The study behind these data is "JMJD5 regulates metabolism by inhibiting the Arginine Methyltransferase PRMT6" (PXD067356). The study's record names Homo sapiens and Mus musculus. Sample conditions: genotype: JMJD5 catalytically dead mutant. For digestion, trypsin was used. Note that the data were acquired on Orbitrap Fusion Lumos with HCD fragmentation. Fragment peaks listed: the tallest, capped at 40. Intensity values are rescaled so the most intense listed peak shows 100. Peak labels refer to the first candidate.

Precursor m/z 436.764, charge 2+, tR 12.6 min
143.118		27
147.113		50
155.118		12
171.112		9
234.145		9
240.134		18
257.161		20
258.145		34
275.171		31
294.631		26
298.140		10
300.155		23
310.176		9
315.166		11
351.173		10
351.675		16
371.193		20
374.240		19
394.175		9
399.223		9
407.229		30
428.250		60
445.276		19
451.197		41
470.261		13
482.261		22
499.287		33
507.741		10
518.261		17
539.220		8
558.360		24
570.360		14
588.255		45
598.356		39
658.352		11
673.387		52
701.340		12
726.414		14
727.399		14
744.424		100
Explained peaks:
m/z 147.113: y_1
m/z 275.171: y_2
m/z 374.240: y_3
m/z 445.276: y_4
m/z 558.360: y_5
m/z 673.387: y_6
m/z 744.424: y_7
m/z 315.166: b_3
m/z 428.250: b_4
m/z 499.287: b_5
m/z 598.356: b_6
m/z 726.414: b_7
m/z 257.161: y_2-H2O
m/z 258.145: y_2-NH3
m/z 727.399: y_7-NH3
m/z 298.140: b_3-NH3
m/z 482.261: b_5-NH3
m/z 570.360: a_6
m/z 300.155: internal ADL
m/z 371.193: internal ADLA
m/z 399.223: internal DLAV
Top hit: KADLAVQK (confidence 99%)
Molecular formula: C38H69N11O12; Share of listed intensity explained: 65%; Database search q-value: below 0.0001; Protein match: Breast cancer type 1 susceptibility protein (BRCA1, P38398); Residues: 520-527; Order taken from the database: none
Further peaks fit a co-eluting peptide: GLIHGC[Carbamidomethyl]SK, charge 2, m/z 436.23; its peaks: b_2 171.112, y_2 234.145, y_3 394.175, y_4 451.197, y_5 588.255, y_6 701.340